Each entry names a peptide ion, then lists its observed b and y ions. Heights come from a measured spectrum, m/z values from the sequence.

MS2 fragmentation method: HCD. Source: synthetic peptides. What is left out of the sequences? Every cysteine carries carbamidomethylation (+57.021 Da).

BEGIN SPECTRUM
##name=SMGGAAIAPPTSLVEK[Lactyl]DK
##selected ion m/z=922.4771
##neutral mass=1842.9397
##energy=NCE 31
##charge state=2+
ProductMz & height % & assignment \\
1185.6361 & 100 & y10 \\
1256.6732 & 28 & y11 \\
475.1969 & 21 & b6 \\
593.3217 & 13 & y10++ \\
404.1598 & 11 & b5 \\
462.2558 & 9 & y3 \\
588.2810 & 9 & b7 \\
690.3668 & 8 & y5 \\
591.2985 & 7 & y4 \\
1088.5834 & 7 & y9 \\
659.3181 & 7 & b8 \\
1369.7573 & 6 & y12 \\
262.1397 & 5 & y2 \\
1440.7944 & 5 & y13 \\
219.0798 & 5 & b2 \\
147.1128 & 4 & y1 \\
333.1227 & 4 & b4 \\
803.4509 & 2 & y6 \\
890.4829 & 2 & y7 \\
276.1013 & 1 & b3 \\
784.9301 & 1 & y15++ \\
720.9009 & 1 & y13++ \\
813.4409 & 1 & y16++ \\
853.4236 & 1 & b10 \\
756.3709 & 1 & b9 \\
1154.5874 & 1 & b13 \\
1568.8530 & 1 & y15 \\
991.5306 & 1 & y8 \\
END SPECTRUM

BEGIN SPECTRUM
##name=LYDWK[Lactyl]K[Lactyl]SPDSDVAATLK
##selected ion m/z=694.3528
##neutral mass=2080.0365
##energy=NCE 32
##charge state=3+
ProductMz & height % & assignment \\
1016.5259 & 100 & y10 \\
508.7666 & 98 & y10++ \\
147.1128 & 73 & y1 \\
503.3188 & 54 & y5 \\
752.3987 & 54 & y13++ \\
778.3770 & 50 & b5 \\
392.1816 & 42 & b3 \\
602.3872 & 39 & y6 \\
552.2826 & 38 & y11++ \\
804.4462 & 37 & y8 \\
277.1547 & 33 & b2 \\
1103.5579 & 32 & y11 \\
919.4731 & 27 & y9 \\
432.2816 & 26 & y4 \\
578.2609 & 19 & b4 \\
361.2445 & 14 & y3 \\
978.4931 & 14 & b6 \\
260.1969 & 14 & y2 \\
1065.5251 & 13 & b7 \\
717.4141 & 11 & y7 \\
533.2662 & 7 & b7++ \\
489.7502 & 5 & b6++ \\
639.3060 & 5 & b9++ \\
389.6921 & 5 & b5++ \\
1479.6638 & 4 & b11 \\
825.3883 & 3 & b13++ \\
1303.6740 & 3 & y12 \\
652.3406 & 2 & y12++ \\
581.7926 & 1 & b8++ \\
END SPECTRUM

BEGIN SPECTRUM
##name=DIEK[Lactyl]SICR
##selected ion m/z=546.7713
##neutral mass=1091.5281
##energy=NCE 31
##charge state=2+
ProductMz & height % & assignment \\
229.1183 & 100 & b2 \\
175.1190 & 63 & y1 \\
358.1609 & 18 & b3 \\
558.2770 & 4 & b4 \\
645.3090 & 4 & b5 \\
864.4244 & 3 & y6 \\
735.3818 & 1 & y5 \\
END SPECTRUM

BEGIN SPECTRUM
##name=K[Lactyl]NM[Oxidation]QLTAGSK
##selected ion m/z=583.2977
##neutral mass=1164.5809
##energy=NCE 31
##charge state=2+
ProductMz & height % & assignment \\
463.2511 & 100 & y5 \\
315.1663 & 91 & b2 \\
851.4291 & 86 & y8 \\
704.3937 & 82 & y7 \\
291.1663 & 60 & y3 \\
147.1128 & 58 & y1 \\
362.2034 & 58 & y4 \\
965.4720 & 56 & y9 \\
576.3351 & 55 & y6 \\
234.1448 & 41 & y2 \\
462.2017 & 34 & b3 \\
352.1758 & 8 & b5++ \\
875.4291 & 3 & b7 \\
438.2182 & 2 & b7++ \\
703.3444 & 2 & b5 \\
510.2449 & 1 & b9++ \\
END SPECTRUM

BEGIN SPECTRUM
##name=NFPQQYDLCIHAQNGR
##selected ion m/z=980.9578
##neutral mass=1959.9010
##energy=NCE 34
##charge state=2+
ProductMz & height % & assignment \\
1346.6270 & 100 & y11 \\
850.4021 & 93 & y14++ \\
682.3380 & 86 & y6 \\
1068.5367 & 85 & y9 \\
955.4526 & 81 & y8 \\
1183.5637 & 78 & y10 \\
175.1190 & 63 & y1 \\
795.4220 & 49 & y7 \\
1474.6855 & 49 & y12 \\
1699.7969 & 45 & y14 \\
474.2419 & 39 & y4 \\
545.2791 & 39 & y5 \\
359.1714 & 29 & b3 \\
346.1833 & 25 & y3 \\
END SPECTRUM

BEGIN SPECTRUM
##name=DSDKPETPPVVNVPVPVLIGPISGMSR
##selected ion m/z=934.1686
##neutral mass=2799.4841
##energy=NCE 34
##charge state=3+
ProductMz & height % & assignment \\
1422.8137 & 100 & y14 \\
1226.6925 & 96 & y12 \\
804.4033 & 83 & y8 \\
917.4873 & 40 & y9 \\
1066.5051 & 38 & b10 \\
1030.5714 & 31 & y10 \\
773.3312 & 30 & b7 \\
747.3818 & 30 & y7 \\
175.1190 & 18 & y1 \\
1165.5735 & 16 & b11 \\
484.2220 & 16 & b9++ \\
1378.6849 & 16 & b13 \\
1279.6165 & 14 & b12 \\
1129.6324 & 11 & y22++ \\
1129.6398 & 11 & y11 \\
1574.8060 & 10 & b15 \\
1076.0884 & 10 & b21++ \\
689.8461 & 10 & b13++ \\
583.2904 & 10 & b11++ \\
613.8499 & 8 & y12++ \\
435.6956 & 8 & b8++ \\
1325.7610 & 8 & y13 \\
870.3840 & 7 & b8 \\
640.3119 & 7 & b12++ \\
537.2449 & 5 & y5 \\
533.7562 & 5 & b10++ \\
1475.7377 & 4 & b14 \\
262.1510 & 4 & y2 \\
650.3290 & 4 & y6 \\
END SPECTRUM

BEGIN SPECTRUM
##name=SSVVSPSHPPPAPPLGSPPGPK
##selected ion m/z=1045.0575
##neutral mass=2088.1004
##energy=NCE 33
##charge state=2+
ProductMz & height % & assignment \\
1308.7311 & 100 & y14 \\
495.2926 & 70 & y5 \\
946.5356 & 37 & y10 \\
1211.6783 & 36 & y13 \\
781.3839 & 29 & b8 \\
654.8691 & 25 & y14++ \\
1114.6255 & 21 & y12 \\
606.3428 & 18 & y13++ \\
398.2398 & 14 & y4 \\
1143.5793 & 14 & b12 \\
815.4410 & 12 & y17++ \\
1594.8224 & 12 & b17 \\
274.1397 & 10 & b3 \\
460.2402 & 6 & b5 \\
858.9570 & 6 & y18++ \\
244.1656 & 6 & y2 \\
754.3988 & 6 & b16++ \\
849.4828 & 6 & y9 \\
582.3246 & 6 & y6 \\
1629.8748 & 6 & y17 \\
373.2082 & 5 & b4 \\
639.3461 & 5 & y7 \\
878.4366 & 5 & b9 \\
301.1870 & 4 & y3 \\
1017.5728 & 3 & y11 \\
1507.7904 & 3 & b16 \\
147.1128 & 3 & y1 \\
1445.7899 & 3 & y15 \\
723.3986 & 3 & y15++ \\
1716.9067 & 2 & y18 \\
END SPECTRUM

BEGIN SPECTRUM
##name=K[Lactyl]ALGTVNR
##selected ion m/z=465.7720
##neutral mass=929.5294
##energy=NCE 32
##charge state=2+
ProductMz & height % & assignment \\
659.3835 & 100 & y6 \\
546.2994 & 66 & y5 \\
272.1605 & 44 & b2 \\
730.4206 & 42 & y7 \\
385.2445 & 26 & b3 \\
489.2780 & 11 & y4 \\
175.1190 & 8 & y1 \\
289.1619 & 6 & y2 \\
388.2303 & 6 & y3 \\
543.3137 & 1 & b5 \\
442.2660 & 1 & b4 \\
330.1954 & 1 & y6++ \\
756.4250 & 1 & b7 \\
END SPECTRUM